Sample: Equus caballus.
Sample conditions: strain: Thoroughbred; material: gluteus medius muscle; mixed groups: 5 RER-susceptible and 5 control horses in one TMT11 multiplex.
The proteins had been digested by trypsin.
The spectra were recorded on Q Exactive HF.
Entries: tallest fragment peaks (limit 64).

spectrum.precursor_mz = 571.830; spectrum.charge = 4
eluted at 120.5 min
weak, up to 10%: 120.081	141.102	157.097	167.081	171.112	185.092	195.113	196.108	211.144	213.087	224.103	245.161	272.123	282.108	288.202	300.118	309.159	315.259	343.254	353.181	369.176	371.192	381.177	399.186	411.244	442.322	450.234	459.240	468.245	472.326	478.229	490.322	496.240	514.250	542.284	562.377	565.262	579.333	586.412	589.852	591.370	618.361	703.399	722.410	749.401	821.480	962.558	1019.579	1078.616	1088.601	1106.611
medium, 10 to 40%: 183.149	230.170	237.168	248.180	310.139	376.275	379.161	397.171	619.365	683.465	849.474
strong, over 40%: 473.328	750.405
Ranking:
- (tmt)-LFEMVLGSPPDSVPLPK(tmt) (prob. 99%)
Modified residues: a TMT 6/10/11-plex tag on the N-terminus and a TMT 6/10/11-plex tag on K17 | Formula: C101[13C]8H176N20[15N]2O28S | Monoisotopic mass: 2283.2954 Da | Share of listed intensity explained: 81% | Backbone bonds with an ion: 12 of 16 | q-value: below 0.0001 | Stretches of unproven order: P9-V13
Matched peaks:
473.328 y2
750.405 b4
619.365 b3
849.474 b5
376.275 y1
683.465 y4
230.170 whole tag
183.149 internal PL-CO
310.139 internal PPD
397.171 internal SPPD
237.168 y2++
962.558 b6
343.254 b1
490.322 b2
211.144 internal PL
282.108 internal PDS-H2O
1106.611 b8
1019.579 b7
496.240 internal PPDSV
300.118 internal PDS
120.081 Imm-F
722.410 a4
213.087 internal PD
821.480 a5
591.370 a3
586.412 y3
1088.601 b8-H2O
1078.616 a8
315.259 a1
589.852 y9++
185.092 internal SP
195.113 internal PP
157.097 internal SP-CO
167.081 internal SP-H2O
171.112 internal LG
399.186 internal PDSV